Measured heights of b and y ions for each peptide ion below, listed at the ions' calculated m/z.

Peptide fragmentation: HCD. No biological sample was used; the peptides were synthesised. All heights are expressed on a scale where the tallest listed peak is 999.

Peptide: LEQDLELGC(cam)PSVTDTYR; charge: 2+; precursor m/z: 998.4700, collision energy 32
```
m/z = 175.119, relInt = 60, annotation = y1
m/z = 243.134, relInt = 230, annotation = b2
m/z = 338.182, relInt = 50, annotation = y2
m/z = 371.193, relInt = 110, annotation = b3
m/z = 439.230, relInt = 220, annotation = y3
m/z = 486.219, relInt = 350, annotation = b4
m/z = 554.257, relInt = 100, annotation = y4
m/z = 599.304, relInt = 150, annotation = b5
m/z = 655.305, relInt = 220, annotation = y5
m/z = 728.346, relInt = 190, annotation = b6
m/z = 754.373, relInt = 50, annotation = y6
m/z = 841.405, relInt = 100, annotation = y7
m/z = 877.407, relInt = 10, annotation = y15^2+
m/z = 898.452, relInt = 30, annotation = b8
m/z = 938.458, relInt = 979, annotation = y8
m/z = 1058.482, relInt = 40, annotation = b9
m/z = 1098.488, relInt = 270, annotation = y9
m/z = 1155.510, relInt = 999, annotation = y10
m/z = 1268.594, relInt = 490, annotation = y11
m/z = 1397.637, relInt = 280, annotation = y12
m/z = 1510.721, relInt = 60, annotation = y13
m/z = 1625.748, relInt = 60, annotation = y14
```

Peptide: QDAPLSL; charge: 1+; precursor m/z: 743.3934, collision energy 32
```
m/z = 132.102, relInt = 30, annotation = y1
m/z = 219.134, relInt = 200, annotation = y2
m/z = 244.093, relInt = 280, annotation = b2
m/z = 315.130, relInt = 490, annotation = b3
m/z = 332.218, relInt = 110, annotation = y3
m/z = 412.183, relInt = 80, annotation = b4
m/z = 429.271, relInt = 999, annotation = y4
m/z = 500.308, relInt = 160, annotation = y5
m/z = 525.267, relInt = 90, annotation = b5
```

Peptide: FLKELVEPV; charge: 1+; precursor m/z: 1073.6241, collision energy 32
```
m/z = 118.086, relInt = 30, annotation = y1
m/z = 215.139, relInt = 260, annotation = y2
m/z = 261.160, relInt = 140, annotation = b2
m/z = 344.182, relInt = 30, annotation = y3
m/z = 389.255, relInt = 200, annotation = b3
m/z = 443.250, relInt = 30, annotation = y4
m/z = 518.297, relInt = 999, annotation = b4
m/z = 631.381, relInt = 739, annotation = b5
m/z = 730.450, relInt = 709, annotation = b6
m/z = 813.472, relInt = 110, annotation = y7
m/z = 859.492, relInt = 749, annotation = b7
m/z = 956.545, relInt = 30, annotation = b8
```

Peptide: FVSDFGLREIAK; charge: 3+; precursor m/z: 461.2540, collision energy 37
```
m/z = 147.113, relInt = 929, annotation = y1
m/z = 218.150, relInt = 669, annotation = y2
m/z = 247.144, relInt = 250, annotation = b2
m/z = 331.234, relInt = 130, annotation = y3
m/z = 365.235, relInt = 30, annotation = y6^2+
m/z = 393.745, relInt = 80, annotation = y7^2+
m/z = 460.277, relInt = 50, annotation = y4
m/z = 467.279, relInt = 729, annotation = y8^2+
m/z = 524.793, relInt = 200, annotation = y9^2+
m/z = 568.309, relInt = 559, annotation = y10^2+
m/z = 616.378, relInt = 150, annotation = y5
m/z = 617.843, relInt = 180, annotation = y11^2+
m/z = 729.462, relInt = 190, annotation = y6
m/z = 786.483, relInt = 999, annotation = y7
m/z = 933.552, relInt = 679, annotation = y8
m/z = 1048.579, relInt = 220, annotation = y9
m/z = 1135.611, relInt = 200, annotation = y10
```

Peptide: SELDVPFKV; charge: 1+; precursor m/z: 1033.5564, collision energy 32
```
m/z = 217.082, relInt = 250, annotation = b2
m/z = 246.181, relInt = 430, annotation = y2
m/z = 330.166, relInt = 70, annotation = b3
m/z = 393.250, relInt = 100, annotation = y3
m/z = 445.193, relInt = 360, annotation = b4
m/z = 490.302, relInt = 999, annotation = y4
m/z = 544.261, relInt = 60, annotation = b5
m/z = 589.371, relInt = 160, annotation = y5
m/z = 641.314, relInt = 20, annotation = b6
m/z = 704.398, relInt = 30, annotation = y6
m/z = 817.482, relInt = 30, annotation = y7
```

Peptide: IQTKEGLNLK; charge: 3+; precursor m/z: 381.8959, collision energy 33
```
m/z = 147.113, relInt = 924, annotation = y1
m/z = 242.150, relInt = 138, annotation = b2
m/z = 244.166, relInt = 21, annotation = y4^2+
m/z = 260.197, relInt = 500, annotation = y2
m/z = 374.240, relInt = 425, annotation = y3
m/z = 401.245, relInt = 244, annotation = y7^2+
m/z = 451.769, relInt = 149, annotation = y8^2+
m/z = 487.324, relInt = 106, annotation = y4
m/z = 499.287, relInt = 106, annotation = b9^2+
m/z = 515.798, relInt = 42, annotation = y9^2+
m/z = 544.345, relInt = 819, annotation = y5
m/z = 657.357, relInt = 53, annotation = b6
m/z = 673.388, relInt = 999, annotation = y6
m/z = 801.483, relInt = 330, annotation = y7
m/z = 884.484, relInt = 53, annotation = b8
m/z = 902.531, relInt = 74, annotation = y8
```